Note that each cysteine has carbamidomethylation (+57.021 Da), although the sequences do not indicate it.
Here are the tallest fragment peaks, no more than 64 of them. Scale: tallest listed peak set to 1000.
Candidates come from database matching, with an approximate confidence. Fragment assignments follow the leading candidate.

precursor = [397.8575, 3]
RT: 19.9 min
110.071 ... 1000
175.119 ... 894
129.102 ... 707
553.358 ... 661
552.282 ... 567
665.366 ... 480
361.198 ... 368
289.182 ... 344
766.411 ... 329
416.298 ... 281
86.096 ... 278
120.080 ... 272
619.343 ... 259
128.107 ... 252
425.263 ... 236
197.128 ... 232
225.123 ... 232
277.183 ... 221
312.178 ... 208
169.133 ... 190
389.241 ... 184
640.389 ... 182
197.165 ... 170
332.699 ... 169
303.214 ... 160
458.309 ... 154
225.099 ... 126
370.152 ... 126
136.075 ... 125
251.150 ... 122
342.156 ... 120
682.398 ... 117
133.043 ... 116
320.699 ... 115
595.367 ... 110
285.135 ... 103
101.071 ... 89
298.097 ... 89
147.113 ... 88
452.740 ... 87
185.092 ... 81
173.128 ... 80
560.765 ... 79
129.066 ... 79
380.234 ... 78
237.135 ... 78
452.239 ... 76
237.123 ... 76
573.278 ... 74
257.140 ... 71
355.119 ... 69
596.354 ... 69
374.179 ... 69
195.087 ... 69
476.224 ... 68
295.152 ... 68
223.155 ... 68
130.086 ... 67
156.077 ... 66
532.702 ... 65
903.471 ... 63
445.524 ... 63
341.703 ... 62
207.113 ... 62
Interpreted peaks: 86.096 L/I immonium, 101.071 a(2), 110.071 H immonium, 120.080 F immonium, 129.066 b(2), 133.043 C(cam) immonium, 175.119 y(1), 295.152 y(2)-NH3, 312.178 y(2), 342.156 int HFG, 355.119 int GCH, 374.179 y(9)+++, 425.263 y(3), 452.239 y(7)++, 452.740 y(7)++ isotope, 560.765 y(9)++, 619.343 y(5), 766.411 y(6), 903.471 y(7)
Peptide call: AGCHFGHLHR
Estimated confidence: confident, 99%
Formula: C51H74N20O12S | Precursor mass error: -0.8 ppm | Bonds covered: 8 of 9 | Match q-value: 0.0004 | From protein: Small ribosomal subunit protein uS2 (rpsB, A0A2G9IGJ8) | Species: Prevotella intermedia | Order not fixed by the main ion series: G6-H7

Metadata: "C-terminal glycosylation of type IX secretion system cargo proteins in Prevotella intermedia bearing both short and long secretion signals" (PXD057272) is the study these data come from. The sample was taken from Prevotella intermedia ATCC 25611 = DSM 20706. The sample: strain: ATCC 25611; medium: brain-heart infusion and tryptic soy broth with hemin, vitamin K and cysteine; time: 24 h growth. Proteins were subjected to digestion with trypsin. Acquired on Orbitrap Fusion Lumos.